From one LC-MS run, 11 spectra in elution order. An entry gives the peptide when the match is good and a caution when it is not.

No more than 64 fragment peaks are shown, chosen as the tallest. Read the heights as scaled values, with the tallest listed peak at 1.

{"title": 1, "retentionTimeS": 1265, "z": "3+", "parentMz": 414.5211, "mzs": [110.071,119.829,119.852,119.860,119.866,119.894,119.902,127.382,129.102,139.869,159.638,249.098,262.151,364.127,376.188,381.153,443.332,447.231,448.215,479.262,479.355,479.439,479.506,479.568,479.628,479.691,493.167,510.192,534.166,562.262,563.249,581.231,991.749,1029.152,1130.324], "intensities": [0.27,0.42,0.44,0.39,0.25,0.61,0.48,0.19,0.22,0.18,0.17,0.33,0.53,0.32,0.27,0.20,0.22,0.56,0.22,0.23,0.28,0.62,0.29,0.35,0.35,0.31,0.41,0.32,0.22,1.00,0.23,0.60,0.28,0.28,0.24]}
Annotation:
mz,ion
493.167,b4-NH3
510.192,b4
376.188,y3
448.215,y7^2
129.102,y1-H2O
ID: QM[Oxidation]AYENLNDK
Match probability: 90%
Other contenders: nothing close
Chemical formula: C51H80N14O20S
Mass error: +1.7 ppm
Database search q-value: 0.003
Stretches of unproven order: Q1-A3, E5-L7, N8-K10

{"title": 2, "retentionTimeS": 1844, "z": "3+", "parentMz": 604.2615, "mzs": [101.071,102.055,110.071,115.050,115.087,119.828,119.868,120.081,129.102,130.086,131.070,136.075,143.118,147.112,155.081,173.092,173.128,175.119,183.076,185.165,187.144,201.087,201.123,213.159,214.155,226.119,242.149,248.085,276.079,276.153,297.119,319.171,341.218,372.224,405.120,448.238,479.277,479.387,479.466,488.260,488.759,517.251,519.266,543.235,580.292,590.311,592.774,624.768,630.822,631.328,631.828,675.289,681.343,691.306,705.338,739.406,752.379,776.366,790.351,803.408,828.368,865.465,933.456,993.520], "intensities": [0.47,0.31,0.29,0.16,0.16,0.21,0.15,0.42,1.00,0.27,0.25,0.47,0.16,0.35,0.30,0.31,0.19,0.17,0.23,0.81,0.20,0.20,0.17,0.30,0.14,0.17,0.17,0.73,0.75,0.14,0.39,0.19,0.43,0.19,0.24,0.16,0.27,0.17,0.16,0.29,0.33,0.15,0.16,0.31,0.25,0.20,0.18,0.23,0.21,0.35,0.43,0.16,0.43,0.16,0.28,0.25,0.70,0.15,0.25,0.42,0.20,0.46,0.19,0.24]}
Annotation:
mz,ion
129.102,y1-H2O
101.071,immonium Q
120.081,immonium F
297.119,b3-H2O
147.112,y1
102.055,a1
173.092,a2
110.071,immonium H
130.086,y1-NH3
183.076,b2-H2O
624.768,y11^2
828.368,y7
201.087,b2
372.224,y3
592.774,y11-CH4SO^2
691.306,y6
519.266,y4
675.289,y12^2
ID: EANFTVSSM[Oxidation]HGDM[Oxidation]PQK
Match probability: 99%
Other contenders: nothing close
Chemical formula: C74H115N21O28S2
Mass error: -1.9 ppm
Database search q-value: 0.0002
Stretches of unproven order: E1-A2, N3-F4, V6-M9, G11-D12, P14-Q15

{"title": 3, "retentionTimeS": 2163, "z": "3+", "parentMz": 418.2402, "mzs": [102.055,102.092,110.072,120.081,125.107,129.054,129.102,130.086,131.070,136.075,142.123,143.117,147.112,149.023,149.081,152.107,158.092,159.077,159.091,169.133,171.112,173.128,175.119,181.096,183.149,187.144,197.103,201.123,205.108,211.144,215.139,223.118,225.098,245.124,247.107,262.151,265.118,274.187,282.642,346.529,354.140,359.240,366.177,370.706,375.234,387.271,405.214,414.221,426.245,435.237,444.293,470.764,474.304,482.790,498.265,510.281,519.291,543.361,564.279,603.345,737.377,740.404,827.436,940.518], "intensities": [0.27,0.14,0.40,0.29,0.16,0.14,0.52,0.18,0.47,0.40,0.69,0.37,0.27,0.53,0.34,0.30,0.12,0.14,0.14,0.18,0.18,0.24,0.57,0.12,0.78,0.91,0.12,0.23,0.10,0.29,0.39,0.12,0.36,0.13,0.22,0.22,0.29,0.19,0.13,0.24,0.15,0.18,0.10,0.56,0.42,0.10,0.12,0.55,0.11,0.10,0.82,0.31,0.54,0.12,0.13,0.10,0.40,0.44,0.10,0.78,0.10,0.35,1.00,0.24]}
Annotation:
mz,ion
827.436,y7
187.144,a2
183.149,internal PL-CO
603.345,y5
175.119,y1
370.706,y6^2
414.221,y7^2
474.304,y4
375.234,y3
110.072,immonium H
519.291,y9^2
215.139,b2
225.098,internal SH
740.404,y6
470.764,y8^2
211.144,internal PL
102.055,immonium E
346.529,y9^3
940.518,y8
173.128,internal LS-CO
201.123,internal LS
262.151,y2
354.140,internal SHE
245.124,y2-NH3
405.214,y7-H2O^2
158.092,y1-NH3
197.103,internal SH-CO
510.281,y9-H2O^2
564.279,internal PLSHE
366.177,internal HEV
435.237,internal PLSH
ID: LTPLSHEVISR isolated at M+1
Match probability: 90%
Other contenders: nothing close
Chemical formula: C55H94N16O17
Stretches of unproven order: L1-T2

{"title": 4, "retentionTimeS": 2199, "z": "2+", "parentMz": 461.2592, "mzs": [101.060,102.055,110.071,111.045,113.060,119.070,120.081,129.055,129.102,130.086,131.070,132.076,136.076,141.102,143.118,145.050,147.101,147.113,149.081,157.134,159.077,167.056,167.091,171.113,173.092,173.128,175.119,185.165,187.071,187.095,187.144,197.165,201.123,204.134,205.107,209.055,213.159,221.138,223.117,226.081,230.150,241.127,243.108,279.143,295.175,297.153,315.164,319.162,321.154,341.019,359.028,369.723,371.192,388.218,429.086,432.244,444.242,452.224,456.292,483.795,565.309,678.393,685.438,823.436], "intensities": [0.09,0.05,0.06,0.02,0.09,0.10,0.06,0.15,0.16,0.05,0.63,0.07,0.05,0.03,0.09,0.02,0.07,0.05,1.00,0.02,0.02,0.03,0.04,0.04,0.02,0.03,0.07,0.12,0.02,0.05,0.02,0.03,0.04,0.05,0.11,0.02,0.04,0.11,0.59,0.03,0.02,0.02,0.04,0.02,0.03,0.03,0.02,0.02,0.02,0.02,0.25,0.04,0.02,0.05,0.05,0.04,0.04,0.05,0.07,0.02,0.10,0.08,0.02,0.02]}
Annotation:
mz,ion
129.102,y1-H2O
565.309,y5
678.393,y6
147.113,y1
130.086,y1-NH3
452.224,y4
388.218,y4-CH4SO
230.150,y2-CH4SO
ID: KDLISAM[Oxidation]K
Match probability: 90%
Other contenders: nothing close
Chemical formula: C39H72N10O13S
Mass error: +4.1 ppm
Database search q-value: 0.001
Stretches of unproven order: K1-D2, S5-M7

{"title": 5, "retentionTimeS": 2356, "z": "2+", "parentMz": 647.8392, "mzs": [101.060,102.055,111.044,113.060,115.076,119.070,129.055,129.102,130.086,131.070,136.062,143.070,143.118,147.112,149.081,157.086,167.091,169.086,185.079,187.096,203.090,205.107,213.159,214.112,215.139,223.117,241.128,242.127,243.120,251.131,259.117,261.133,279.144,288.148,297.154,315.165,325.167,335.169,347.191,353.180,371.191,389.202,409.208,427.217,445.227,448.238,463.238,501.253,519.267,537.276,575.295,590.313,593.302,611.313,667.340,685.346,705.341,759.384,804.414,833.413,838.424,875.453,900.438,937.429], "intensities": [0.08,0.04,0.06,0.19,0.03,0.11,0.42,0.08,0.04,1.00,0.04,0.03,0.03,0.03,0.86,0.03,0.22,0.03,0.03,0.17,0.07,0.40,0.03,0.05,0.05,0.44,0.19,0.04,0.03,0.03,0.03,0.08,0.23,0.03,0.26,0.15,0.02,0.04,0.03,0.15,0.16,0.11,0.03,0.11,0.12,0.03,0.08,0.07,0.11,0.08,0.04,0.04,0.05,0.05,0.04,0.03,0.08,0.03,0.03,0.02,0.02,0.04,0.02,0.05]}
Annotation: none
ID: no peptide assigned

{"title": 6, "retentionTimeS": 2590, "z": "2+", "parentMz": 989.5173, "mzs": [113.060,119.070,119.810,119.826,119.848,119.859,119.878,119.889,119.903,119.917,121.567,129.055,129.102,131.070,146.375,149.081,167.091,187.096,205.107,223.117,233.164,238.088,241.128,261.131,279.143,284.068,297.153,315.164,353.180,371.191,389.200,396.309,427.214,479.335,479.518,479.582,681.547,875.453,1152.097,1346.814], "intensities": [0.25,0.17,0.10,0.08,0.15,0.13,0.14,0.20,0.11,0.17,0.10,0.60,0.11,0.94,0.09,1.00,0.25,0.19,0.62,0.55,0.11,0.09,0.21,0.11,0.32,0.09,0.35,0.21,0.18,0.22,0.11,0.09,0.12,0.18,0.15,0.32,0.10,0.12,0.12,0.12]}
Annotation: none
ID: no reliable match

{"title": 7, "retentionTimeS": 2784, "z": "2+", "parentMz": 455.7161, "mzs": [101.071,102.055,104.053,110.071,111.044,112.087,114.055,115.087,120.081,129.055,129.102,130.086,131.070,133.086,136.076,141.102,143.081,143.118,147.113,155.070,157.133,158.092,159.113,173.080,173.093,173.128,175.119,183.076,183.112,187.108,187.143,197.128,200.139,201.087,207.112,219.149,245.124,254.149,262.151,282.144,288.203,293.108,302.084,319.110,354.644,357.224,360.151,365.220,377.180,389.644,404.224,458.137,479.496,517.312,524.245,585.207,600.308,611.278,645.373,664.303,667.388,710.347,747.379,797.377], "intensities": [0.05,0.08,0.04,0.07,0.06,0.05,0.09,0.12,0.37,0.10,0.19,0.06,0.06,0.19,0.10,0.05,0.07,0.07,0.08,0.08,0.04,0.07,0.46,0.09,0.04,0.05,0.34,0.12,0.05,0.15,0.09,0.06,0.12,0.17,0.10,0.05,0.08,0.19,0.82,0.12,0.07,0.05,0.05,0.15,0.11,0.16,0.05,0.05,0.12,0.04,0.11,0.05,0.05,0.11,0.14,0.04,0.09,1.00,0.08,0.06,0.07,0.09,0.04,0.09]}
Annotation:
mz,ion
611.278,y5
129.102,y1-H2O
201.087,b2
524.245,y4
183.076,b2-H2O
282.144,b3-H2O
710.347,y6
102.055,a1
147.113,y1
130.086,y1-NH3
104.053,immonium M
173.093,a2
ID: EAVSM[Oxidation]ETK
Match probability: 90%
Other contenders: nothing close
Chemical formula: C36H63N9O16S
Mass error: +6.9 ppm
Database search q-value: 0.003
Stretches of unproven order: E1-A2, M5-T7

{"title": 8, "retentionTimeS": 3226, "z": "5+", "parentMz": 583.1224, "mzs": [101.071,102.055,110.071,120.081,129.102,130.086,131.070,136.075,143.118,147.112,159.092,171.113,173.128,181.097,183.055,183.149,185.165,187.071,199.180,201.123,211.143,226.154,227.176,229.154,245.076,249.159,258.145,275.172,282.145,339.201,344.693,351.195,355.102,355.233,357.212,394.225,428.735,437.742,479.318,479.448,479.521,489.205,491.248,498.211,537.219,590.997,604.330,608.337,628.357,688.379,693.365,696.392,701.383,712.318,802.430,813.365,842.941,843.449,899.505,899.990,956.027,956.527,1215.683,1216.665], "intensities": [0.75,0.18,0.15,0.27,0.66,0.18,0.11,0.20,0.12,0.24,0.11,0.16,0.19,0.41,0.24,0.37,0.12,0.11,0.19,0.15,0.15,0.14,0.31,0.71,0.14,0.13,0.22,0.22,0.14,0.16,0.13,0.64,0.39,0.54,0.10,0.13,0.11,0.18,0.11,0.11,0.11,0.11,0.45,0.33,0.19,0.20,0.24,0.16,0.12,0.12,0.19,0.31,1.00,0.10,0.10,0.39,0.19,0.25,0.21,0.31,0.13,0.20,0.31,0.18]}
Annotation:
mz,ion
701.383,y6
101.071,immonium Q
129.102,y1-H2O
351.195,y6^2
491.248,y4
1215.683,b11
696.392,internal PKDEIL
843.449,b15^2 iso1
147.112,y1
604.330,y5
258.145,y2-NH3
275.172,y2
899.505,b16^2
956.527,b17^2 iso1
842.941,b15^2
102.055,immonium E
437.742,b8^2
130.086,y1-NH3
608.337,b11^2
110.071,immonium H
226.154,b2
394.225,b7^2
344.693,b6^2
956.027,b17^2
688.379,b6
428.735,b8-H2O^2
802.430,y7
ID: KPLPDHVSIVEPKDEILPTTPISEQK isolated at M+1
Match probability: 90%
Other contenders: nothing close
Chemical formula: C131H216N32O42
Stretches of unproven order: K1-P2, L3-H6, I9-E11, P12-E15, P18-T19, S23-E24

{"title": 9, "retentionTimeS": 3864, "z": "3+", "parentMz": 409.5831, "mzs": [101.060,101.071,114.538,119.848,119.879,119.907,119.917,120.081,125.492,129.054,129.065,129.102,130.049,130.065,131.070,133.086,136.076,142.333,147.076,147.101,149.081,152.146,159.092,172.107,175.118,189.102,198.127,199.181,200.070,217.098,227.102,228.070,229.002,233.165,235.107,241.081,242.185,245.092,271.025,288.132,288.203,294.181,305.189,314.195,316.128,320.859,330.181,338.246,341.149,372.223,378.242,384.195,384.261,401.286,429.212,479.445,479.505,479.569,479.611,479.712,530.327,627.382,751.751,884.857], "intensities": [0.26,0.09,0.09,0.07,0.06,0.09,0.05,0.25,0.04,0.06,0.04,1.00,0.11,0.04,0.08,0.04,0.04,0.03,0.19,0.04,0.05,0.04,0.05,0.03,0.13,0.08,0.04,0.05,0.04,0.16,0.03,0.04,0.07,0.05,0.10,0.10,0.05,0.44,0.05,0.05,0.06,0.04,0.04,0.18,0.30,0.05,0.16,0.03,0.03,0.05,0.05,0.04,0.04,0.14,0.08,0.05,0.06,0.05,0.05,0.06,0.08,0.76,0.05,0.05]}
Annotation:
mz,ion
627.382,y5
314.195,y5^2
401.286,y3
175.118,y1
530.327,y4
288.203,y2
159.092,immonium W
242.185,b2
305.189,y5-H2O^2
384.261,y3-NH3
ID: KLWTAPELLR
Match probability: 90%
Other contenders: nothing close
Chemical formula: C58H95N15O14
Mass error: +7.5 ppm
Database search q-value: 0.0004
Stretches of unproven order: K1-L2, W3-A5

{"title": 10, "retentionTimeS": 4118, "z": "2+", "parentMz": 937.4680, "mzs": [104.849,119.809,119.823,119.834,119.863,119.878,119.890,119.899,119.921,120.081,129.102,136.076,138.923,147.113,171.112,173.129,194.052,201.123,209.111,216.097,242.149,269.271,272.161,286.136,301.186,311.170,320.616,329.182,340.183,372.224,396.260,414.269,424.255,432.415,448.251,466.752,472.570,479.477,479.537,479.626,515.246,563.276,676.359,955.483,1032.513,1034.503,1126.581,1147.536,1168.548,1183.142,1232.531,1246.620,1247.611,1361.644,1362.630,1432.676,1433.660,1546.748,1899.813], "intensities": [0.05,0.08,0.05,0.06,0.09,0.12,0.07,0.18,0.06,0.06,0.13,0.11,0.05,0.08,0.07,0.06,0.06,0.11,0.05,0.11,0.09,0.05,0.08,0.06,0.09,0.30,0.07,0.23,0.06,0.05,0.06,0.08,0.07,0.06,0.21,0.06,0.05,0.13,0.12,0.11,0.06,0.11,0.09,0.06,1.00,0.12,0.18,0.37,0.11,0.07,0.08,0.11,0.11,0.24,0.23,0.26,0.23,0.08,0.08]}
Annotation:
mz,ion
1032.513,y9
1147.536,y10
311.170,b4-H2O
1432.676,y13
1361.644,y12
329.182,b4
448.251,y4
1246.620,y11
563.276,y5
216.097,internal GAS
201.123,internal SL
676.359,y6
242.149,b3
301.186,a4
272.161,internal ASL
171.112,b2
424.255,b5-H2O
173.129,internal SL-CO
ID: IGASLADVDPMQLDSSVR
Match probability: 99%
Other contenders: nothing close
Chemical formula: C78H132N22O29S
Mass error: -2.0 ppm
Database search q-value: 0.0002
Stretches of unproven order: I1-G2, P10-Q12, S15-R18

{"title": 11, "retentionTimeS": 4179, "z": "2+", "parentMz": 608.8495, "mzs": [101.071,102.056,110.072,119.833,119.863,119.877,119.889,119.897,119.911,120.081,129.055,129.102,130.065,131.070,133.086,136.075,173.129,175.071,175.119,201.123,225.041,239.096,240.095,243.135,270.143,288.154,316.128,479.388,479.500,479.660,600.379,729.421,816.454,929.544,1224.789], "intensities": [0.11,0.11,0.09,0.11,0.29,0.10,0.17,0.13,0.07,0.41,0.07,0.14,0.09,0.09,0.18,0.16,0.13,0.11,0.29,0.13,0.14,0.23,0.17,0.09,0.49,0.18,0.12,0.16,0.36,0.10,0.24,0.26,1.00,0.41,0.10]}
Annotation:
mz,ion
816.454,y7
270.143,b3-H2O
929.544,y8
175.119,y1
729.421,y6
600.379,y5
288.154,b3
173.129,internal SL-CO
201.123,internal SL
175.071,b2
102.056,immonium E
101.071,immonium Q
243.135,internal EI
ID: SSLLSEIQALR
Match probability: 99%
Other contenders: nothing close
Chemical formula: C52H93N15O18
Mass error: +1.8 ppm
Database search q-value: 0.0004
Stretches of unproven order: I7-L10

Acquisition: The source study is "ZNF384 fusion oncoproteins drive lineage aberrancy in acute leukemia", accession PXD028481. The origin of the sample is Homo sapiens. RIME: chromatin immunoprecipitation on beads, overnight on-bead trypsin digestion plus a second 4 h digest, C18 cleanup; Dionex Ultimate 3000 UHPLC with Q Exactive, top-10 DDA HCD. Recorded for this sample: extract: RIME chromatin immunoprecipitation. For digestion, trypsin was used. Fragmentation by HCD; spectra measured on Q Exactive.